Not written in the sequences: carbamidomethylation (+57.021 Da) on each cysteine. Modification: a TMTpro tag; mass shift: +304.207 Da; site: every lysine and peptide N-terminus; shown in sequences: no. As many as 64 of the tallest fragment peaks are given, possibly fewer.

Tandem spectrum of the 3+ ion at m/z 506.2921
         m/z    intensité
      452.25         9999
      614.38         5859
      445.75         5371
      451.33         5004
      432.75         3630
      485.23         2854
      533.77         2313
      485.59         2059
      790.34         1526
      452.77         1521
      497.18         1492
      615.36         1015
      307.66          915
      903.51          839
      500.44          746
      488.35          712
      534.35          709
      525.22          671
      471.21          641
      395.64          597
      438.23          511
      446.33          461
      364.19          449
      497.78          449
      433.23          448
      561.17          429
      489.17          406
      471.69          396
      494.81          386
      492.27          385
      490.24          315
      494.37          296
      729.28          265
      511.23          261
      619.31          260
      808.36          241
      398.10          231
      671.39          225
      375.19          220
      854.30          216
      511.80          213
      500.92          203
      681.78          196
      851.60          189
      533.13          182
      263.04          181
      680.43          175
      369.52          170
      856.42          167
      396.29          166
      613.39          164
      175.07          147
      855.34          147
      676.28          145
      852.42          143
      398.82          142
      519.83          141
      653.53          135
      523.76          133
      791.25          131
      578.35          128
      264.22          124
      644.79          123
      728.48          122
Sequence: NAEGNLYK 99%
Chemical formula: C55[13C]14H111N13[15N]4O20
Monoisotopic mass: 1515.8542 Da
Matched intensity: 50%
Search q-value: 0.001
Organism: Streptomyces formicae
Observed mass: 1515.854 Da
Residues whose order the peaks leave open: N1-E3, G4-N5
Ions assigned: y2²⁺ = 307.66 | y3²⁺ = 364.19 | y1-H2O = 433.23 | y1 = 451.33 | b6²⁺ = 452.25 | parent-H2O³⁺ = 500.44 | b7²⁺ = 533.77 | y2 = 614.38 | y2 isotope = 615.36 | b3 = 619.31 | b5 = 790.34 | b5 isotope = 791.25 | b6 = 903.51

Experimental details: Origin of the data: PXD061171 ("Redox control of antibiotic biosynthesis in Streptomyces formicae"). Derived from Streptomyces formicae. Conditions of this sample: material: whole-cell biomass; medium: SFM agar; time: 5 days growth. Digestion of the proteins employed trypsin. Spectra from Orbitrap Eclipse, fragmentation method CID. MS2 resolution: low (0.5 m/z tolerance).